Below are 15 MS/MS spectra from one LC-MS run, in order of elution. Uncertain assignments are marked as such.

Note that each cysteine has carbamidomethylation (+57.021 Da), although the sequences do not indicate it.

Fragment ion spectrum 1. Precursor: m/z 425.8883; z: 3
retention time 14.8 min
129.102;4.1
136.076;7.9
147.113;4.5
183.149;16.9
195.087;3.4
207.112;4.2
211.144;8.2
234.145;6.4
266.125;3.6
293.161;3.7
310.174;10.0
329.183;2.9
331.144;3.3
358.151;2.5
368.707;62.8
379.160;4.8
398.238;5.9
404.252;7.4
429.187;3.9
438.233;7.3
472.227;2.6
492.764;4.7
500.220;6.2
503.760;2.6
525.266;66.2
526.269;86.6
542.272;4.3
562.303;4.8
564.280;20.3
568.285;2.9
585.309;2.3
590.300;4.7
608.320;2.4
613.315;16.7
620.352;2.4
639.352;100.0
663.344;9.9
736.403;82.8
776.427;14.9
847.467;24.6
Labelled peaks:
ion	m/z
y1-H2O	129.102
imm. Y	136.076
y1	147.113
a2	207.112
y2	234.145
GHA internal	266.125
CGL internal	331.144
YGH internal	358.151
y4	404.252
b4	429.187
a5	472.227
y9++	492.764
b5	500.220
y5	564.280
a6	585.309
b6	613.315
y6	663.344
y7	776.427
y8	847.467
Candidates:
1) AYGHALVCGLSK (confidence 99%)
Elemental formula: C56H90N16O16S; Bond coverage: 8 of 11; Stretches of unproven order: A1-G3, G9-L10

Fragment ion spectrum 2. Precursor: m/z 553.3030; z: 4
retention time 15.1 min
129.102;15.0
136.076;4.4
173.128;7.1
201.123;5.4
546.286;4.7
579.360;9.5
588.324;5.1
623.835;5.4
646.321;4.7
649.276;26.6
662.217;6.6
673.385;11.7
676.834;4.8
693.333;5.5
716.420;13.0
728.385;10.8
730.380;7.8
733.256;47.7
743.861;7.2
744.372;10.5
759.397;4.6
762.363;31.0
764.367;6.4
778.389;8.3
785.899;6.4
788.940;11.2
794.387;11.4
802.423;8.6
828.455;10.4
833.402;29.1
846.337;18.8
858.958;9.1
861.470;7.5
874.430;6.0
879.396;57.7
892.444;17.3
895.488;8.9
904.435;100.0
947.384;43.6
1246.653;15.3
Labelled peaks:
ion	m/z
y1-H2O	129.102
imm. Y	136.076
y2-NH3	201.123
y7	673.385
b7-NH3	730.380
y15++	788.940
y8	802.423
y18++	895.488
Candidates:
1) YKEGGVLIRPGHTEAGVDLAK (confidence 60%)

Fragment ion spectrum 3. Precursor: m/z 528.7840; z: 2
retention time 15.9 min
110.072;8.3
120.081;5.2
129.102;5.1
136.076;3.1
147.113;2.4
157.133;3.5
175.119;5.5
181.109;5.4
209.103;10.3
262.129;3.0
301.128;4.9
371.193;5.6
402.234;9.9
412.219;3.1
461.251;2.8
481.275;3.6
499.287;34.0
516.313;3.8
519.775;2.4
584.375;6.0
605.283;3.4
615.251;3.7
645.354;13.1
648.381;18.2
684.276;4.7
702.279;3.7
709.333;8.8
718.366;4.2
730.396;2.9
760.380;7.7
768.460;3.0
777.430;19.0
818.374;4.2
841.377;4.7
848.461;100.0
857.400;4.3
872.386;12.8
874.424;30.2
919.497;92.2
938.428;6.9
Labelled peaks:
ion	m/z
imm. H	110.072
imm. F	120.081
y1	175.119
a2	181.109
b2	209.103
b3-H2O	262.129
AEGL internal	371.193
y4-NH3	461.251
p-H2O++	519.775
y6	648.381
y7	777.430
y8	848.461
y9	919.497
Candidates:
1) HAAEGLVGFR (confidence 99%)
Elemental formula: C47H73N15O13; Bond coverage: 5 of 9; Stretches of unproven order: G5-F9

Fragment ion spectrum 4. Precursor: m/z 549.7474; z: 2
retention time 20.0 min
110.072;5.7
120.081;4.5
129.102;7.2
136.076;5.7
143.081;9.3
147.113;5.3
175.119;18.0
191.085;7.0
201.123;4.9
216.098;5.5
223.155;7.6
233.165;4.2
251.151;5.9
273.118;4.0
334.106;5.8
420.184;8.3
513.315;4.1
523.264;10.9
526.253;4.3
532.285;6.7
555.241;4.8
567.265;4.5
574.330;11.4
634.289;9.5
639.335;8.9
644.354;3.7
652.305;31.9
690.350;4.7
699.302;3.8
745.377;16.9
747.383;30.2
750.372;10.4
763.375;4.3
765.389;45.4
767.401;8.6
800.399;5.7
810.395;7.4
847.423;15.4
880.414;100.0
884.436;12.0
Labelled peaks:
ion	m/z
imm. Y	136.076
y1	175.119
a2	191.085
b3	334.106
y4	523.264
y5-H2O	634.289
y5	652.305
y6-H2O	747.383
y6	765.389
y7	880.414
Candidates:
1) SMDLENYAR (confidence 99%)
Elemental formula: C45H71N13O17S; Bond coverage: 5 of 8; Stretches of unproven order: S1-M2, N6-A8

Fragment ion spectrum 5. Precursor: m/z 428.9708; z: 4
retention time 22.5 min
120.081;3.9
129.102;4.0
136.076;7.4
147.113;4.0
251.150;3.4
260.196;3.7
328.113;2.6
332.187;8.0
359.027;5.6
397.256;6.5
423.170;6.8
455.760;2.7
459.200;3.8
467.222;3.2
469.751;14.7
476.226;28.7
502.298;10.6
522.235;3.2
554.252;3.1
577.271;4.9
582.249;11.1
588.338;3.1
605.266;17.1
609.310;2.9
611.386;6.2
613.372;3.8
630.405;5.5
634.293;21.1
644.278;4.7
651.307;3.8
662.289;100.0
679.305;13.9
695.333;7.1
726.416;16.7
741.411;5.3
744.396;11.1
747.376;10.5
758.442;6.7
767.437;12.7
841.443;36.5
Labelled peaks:
ion	m/z
imm. F	120.081
y1-H2O	129.102
y1	147.113
IH internal	251.150
y2	260.196
PDD internal	328.113
y3	397.256
b4-NH3	459.200
DTIH internal	467.222
y8++	469.751
b4	476.226
a5	577.271
b5	605.266
y5	611.386
a6	634.293
b6-H2O	644.278
b6	662.289
PDDTIH internal	679.305
y6	726.416
y7	841.443
Candidates:
1) RFGDEGLPDDTIHIK (confidence 99%)
Elemental formula: C75H117N21O25; Bond coverage: 10 of 14; Stretches of unproven order: R1-D4, T11-I12

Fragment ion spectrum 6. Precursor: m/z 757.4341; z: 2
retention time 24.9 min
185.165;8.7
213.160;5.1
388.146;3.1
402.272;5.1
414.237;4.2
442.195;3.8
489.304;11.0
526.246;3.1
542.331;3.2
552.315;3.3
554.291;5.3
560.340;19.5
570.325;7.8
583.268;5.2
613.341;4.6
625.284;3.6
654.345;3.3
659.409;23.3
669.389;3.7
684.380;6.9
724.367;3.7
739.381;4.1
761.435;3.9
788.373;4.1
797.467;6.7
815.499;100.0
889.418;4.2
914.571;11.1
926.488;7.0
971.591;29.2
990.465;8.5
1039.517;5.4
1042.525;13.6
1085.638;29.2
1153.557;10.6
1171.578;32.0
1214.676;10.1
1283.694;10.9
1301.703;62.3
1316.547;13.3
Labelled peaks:
ion	m/z
a2	185.165
b2	213.160
SENG internal	388.146
y4	402.272
y5	489.304
b5-NH3	526.246
y6-H2O	542.331
y6	560.340
b6-NH3	583.268
y7	659.409
y9	815.499
y10	914.571
y11	971.591
y12	1085.638
y13	1214.676
y14-H2O	1283.694
y14	1301.703
Candidates:
1) LVSENGVGVVASGVVK (confidence 99%)
Elemental formula: C66H116N18O22; Bond coverage: 10 of 15; Stretches of unproven order: L1-V2, G8-V9, G13-K16

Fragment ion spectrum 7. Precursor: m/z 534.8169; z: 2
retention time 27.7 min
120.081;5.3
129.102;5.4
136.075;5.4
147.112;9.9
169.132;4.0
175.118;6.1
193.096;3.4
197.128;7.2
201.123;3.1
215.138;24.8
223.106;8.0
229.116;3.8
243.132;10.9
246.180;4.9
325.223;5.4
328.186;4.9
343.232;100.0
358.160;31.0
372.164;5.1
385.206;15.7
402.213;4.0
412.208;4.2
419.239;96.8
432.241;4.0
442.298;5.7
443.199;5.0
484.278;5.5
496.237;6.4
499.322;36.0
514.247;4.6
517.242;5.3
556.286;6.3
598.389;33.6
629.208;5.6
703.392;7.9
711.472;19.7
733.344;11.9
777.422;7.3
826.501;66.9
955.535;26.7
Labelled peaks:
ion	m/z
y1-H2O	129.102
y1	147.112
VP-CO internal	169.132
VP internal	197.128
DL-CO internal	201.123
a2	215.138
DL internal	229.116
b2	243.132
y2	246.180
y3-H2O	325.223
DLV internal	328.186
y3	343.232
b3	358.160
DLVG internal	385.206
y4	442.298
y5	499.322
y6	598.389
y7	711.472
y8	826.501
y9	955.535
Candidates:
1) LEDLVGVPVK (confidence 99%)
Elemental formula: C49H85N11O15; Bond coverage: 9 of 9; Stretches of unproven order: none

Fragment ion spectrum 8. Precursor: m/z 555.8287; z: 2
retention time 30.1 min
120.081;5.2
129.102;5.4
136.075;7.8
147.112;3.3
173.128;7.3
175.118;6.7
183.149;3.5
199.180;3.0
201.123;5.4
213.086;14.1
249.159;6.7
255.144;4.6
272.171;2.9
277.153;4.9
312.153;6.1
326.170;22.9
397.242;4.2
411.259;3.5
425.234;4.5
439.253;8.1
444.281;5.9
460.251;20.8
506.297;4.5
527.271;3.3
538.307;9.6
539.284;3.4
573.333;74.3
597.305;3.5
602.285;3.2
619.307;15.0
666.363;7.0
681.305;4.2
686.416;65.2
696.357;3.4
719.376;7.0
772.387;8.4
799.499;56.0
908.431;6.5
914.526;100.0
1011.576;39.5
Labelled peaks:
ion	m/z
IS-CO internal	173.128
y1	175.118
IS internal	201.123
PD internal	213.086
y2-NH3	255.144
y2	272.171
b3	312.153
PDL internal	326.170
a4	397.242
b4	425.234
PDLI internal	439.253
y4	460.251
y9++	506.297
y5	573.333
y6	686.416
y7	799.499
y8	914.526
y9	1011.576
Candidates:
1) VPDLIISTPR (confidence 99%)
Elemental formula: C50H87N13O15; Bond coverage: 8 of 9; Stretches of unproven order: S7-T8

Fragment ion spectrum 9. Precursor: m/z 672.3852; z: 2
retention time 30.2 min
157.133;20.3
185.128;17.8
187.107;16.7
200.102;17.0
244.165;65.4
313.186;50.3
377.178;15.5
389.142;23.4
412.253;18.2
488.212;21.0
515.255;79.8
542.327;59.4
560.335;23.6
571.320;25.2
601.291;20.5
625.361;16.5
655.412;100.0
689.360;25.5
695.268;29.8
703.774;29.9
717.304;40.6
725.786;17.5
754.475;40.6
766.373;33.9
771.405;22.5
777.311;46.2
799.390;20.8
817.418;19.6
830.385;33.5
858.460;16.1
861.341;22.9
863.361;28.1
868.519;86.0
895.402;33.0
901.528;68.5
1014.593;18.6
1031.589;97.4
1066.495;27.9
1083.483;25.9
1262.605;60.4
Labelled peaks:
ion	m/z
a2	157.133
b2	185.128
y2	244.165
b3	313.186
YNV internal	377.178
VLAQ internal	412.253
y5	542.327
y6	655.412
b6	689.360
y7	754.475
y8	868.519
y9	1031.589
Candidates:
1) IAQYNVLAQVPK (confidence 99%)
Elemental formula: C62H102N16O17; Bond coverage: 7 of 11; Stretches of unproven order: I1-A2, A8-V10, P11-K12

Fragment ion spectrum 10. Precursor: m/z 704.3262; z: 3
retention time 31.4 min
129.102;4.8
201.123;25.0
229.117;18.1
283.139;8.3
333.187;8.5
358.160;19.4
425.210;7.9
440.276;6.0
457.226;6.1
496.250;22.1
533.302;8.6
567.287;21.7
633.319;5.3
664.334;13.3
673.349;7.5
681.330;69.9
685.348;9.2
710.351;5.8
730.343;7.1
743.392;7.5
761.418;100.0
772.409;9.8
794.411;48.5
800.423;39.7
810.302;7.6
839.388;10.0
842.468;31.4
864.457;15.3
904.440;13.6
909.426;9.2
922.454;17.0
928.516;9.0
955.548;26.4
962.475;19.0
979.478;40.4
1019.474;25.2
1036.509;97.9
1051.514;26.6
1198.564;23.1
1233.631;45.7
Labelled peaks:
ion	m/z
a2	201.123
b2	229.117
y3	333.187
b3	358.160
b4	457.226
y4	496.250
y5	567.287
y6	681.330
y7	794.411
y10	1036.509
Candidates:
1) DLEVEVENM(+15.99)GGQLNAYTGR (confidence 99%)
Elemental formula: C87H139N25O34S; Bond coverage: 9 of 18; Stretches of unproven order: D1-L2, E5-M9, G10-Q12, T17-R19

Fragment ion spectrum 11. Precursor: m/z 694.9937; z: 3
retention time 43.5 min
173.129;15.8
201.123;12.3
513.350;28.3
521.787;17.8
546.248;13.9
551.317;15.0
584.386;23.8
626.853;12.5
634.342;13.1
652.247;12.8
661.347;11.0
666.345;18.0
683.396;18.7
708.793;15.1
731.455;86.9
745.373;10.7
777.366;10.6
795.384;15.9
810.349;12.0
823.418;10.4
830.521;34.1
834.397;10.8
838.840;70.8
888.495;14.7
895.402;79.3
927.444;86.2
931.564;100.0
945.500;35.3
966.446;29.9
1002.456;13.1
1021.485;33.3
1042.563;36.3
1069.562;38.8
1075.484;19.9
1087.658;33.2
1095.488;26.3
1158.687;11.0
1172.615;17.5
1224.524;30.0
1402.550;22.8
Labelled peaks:
ion	m/z
a2	173.129
b2	201.123
y5	551.317
y6	666.345
y7-H2O	777.366
y7	795.384
y9	966.446
y10	1095.488
y11	1224.524
Candidates:
1) SIMVWEIEEGNEDYAVAK (confidence 90%)
Elemental formula: C92H139N21O32S; Bond coverage: 7 of 17; Stretches of unproven order: S1-I2, M3-I7, G10-N11, Y14-K18

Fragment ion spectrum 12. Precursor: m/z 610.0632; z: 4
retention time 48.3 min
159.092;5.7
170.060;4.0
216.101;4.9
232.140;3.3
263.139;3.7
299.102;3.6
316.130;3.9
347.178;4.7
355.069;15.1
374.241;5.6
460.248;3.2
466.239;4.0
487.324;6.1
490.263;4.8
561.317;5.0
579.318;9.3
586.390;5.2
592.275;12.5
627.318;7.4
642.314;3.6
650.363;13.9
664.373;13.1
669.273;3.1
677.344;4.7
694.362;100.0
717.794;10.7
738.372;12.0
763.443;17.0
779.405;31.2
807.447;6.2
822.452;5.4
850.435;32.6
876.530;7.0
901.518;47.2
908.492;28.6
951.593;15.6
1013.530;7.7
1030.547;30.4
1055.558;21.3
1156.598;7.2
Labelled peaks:
ion	m/z
y2	232.140
b3-H2O	347.178
y4	460.248
b4	466.239
b5-H2O	561.317
b5	579.318
b6	650.363
y6-NH3	677.344
y6	694.362
b7	779.405
y7	807.447
b8	850.435
y8	908.492
y9	1055.558
y10	1156.598
Candidates:
1) HNLTLAEALCGTTFTIPHLDGR (confidence 99%)
Elemental formula: C106H169N31O33S; Bond coverage: 12 of 21; Stretches of unproven order: H1-T4, L9-T12, P17-H18, L19-D20, G21-R22

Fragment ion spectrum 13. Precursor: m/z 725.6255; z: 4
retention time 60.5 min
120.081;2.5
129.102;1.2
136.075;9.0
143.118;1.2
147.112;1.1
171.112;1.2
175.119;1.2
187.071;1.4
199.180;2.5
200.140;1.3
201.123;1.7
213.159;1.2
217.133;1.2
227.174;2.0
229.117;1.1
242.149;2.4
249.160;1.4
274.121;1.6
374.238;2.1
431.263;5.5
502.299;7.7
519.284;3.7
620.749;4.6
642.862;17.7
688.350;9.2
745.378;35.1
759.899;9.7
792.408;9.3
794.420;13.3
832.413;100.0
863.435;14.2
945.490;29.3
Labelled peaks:
ion	m/z
y1-H2O	129.102
imm. Y	136.075
y1	147.112
b2	187.071
LI-CO internal	199.180
IS internal	201.123
LI internal	227.174
IQ internal	242.149
CL internal	274.121
y3	374.238
y4	431.263
y5	502.299
b12++	642.862
y7	688.350
y8	745.378
b14++	759.899
y9	832.413
y10	945.490
Candidates:
1) ADSKDKLTALIQYACLYISGGEAGNIK (confidence 90%)
Elemental formula: C127H207N33O42S; Bond coverage: 11 of 26; Stretches of unproven order: A1-D2, S3-Q12, Y13-A14, C15-Y17, G21-E22, N25-I26

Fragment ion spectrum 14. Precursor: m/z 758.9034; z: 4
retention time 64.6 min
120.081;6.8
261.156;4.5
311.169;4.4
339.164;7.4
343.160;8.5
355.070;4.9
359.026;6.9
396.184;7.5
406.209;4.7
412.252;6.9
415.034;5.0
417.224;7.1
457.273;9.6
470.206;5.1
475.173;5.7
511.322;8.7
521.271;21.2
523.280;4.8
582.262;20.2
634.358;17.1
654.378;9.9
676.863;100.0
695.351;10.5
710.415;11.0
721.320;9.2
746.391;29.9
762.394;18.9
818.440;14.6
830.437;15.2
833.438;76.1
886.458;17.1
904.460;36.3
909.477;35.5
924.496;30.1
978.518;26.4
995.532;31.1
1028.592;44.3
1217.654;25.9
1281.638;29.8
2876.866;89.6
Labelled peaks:
ion	m/z
imm. F	120.081
b4	412.252
y4-CH4SO	457.273
b5	511.322
y4	521.271
y5	634.358
b8	710.415
y7	909.477
b10	924.496
b11-NH3	978.518
b11	995.532
y11	1281.638
Candidates:
1) VAQLVAAGVDAIILDSSQGDSLFQINM(+15.99)IK (confidence 90%)
Elemental formula: C133H222N34O44S; Bond coverage: 9 of 28; Stretches of unproven order: V1-L4, A6-G8, V9-D10, I12-Q18, G19-L22, F23-Q24, N26-K29

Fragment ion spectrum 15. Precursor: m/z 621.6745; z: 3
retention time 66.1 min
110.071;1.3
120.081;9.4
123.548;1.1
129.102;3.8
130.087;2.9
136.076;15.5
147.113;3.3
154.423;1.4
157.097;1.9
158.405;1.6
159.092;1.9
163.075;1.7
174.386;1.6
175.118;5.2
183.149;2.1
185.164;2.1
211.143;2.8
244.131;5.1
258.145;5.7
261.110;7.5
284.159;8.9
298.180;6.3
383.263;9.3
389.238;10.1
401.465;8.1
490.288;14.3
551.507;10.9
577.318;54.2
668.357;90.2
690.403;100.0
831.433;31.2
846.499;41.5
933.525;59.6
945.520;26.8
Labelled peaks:
ion	m/z
y1-H2O	129.102
y1-NH3	130.087
imm. Y	136.076
y1	147.113
GV internal	157.097
a2	183.149
b2	211.143
VSG internal	244.131
y2-H2O	258.145
b3	298.180
y3	389.238
y4	490.288
y5	577.318
b6	668.357
y6	690.403
b7	831.433
y8	846.499
y9	933.525
Candidates:
1) LPSIQEYVSGVISTLEK (confidence 99%)
Elemental formula: C84H139N19O28; Bond coverage: 11 of 16; Stretches of unproven order: L1-P2, I4-E6, G10-V11, L15-E16

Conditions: Material from Polytomella sp. SAG 198.80 was analysed. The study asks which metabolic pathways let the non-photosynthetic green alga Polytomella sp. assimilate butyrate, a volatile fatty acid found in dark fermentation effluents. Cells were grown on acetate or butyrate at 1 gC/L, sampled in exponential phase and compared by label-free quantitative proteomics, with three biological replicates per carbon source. Conditions of this sample: strain: SAG 198.80; material: cells; medium: HBP medium with butyrate (1 gC/L); time: exponential growth phase. Protease used: trypsin. Instrument | Q Exactive HF.